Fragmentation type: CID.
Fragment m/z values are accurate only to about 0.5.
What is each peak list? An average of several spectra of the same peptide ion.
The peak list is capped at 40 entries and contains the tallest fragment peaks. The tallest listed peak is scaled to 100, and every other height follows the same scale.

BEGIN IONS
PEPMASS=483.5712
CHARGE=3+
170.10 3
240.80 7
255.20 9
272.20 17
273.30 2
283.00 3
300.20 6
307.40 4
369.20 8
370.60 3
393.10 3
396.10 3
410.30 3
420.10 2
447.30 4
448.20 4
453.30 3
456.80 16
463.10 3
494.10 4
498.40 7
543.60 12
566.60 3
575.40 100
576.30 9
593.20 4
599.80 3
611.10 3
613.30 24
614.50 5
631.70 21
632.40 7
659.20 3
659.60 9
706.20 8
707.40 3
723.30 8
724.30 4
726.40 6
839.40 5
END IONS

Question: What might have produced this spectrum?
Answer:
1. WIYM(ox)IIDEGHR | high

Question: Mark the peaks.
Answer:
a(2) 272.20
b(2) 300.20
y(5)(2+) 307.40
y(3) 369.20
y(4) 498.40
y(9)(2+) 575.40
y(5) 613.30
y(10)(2+) 631.70
b(5) 723.30
b(5) isotope 724.30
y(6) 726.40
y(7) 839.40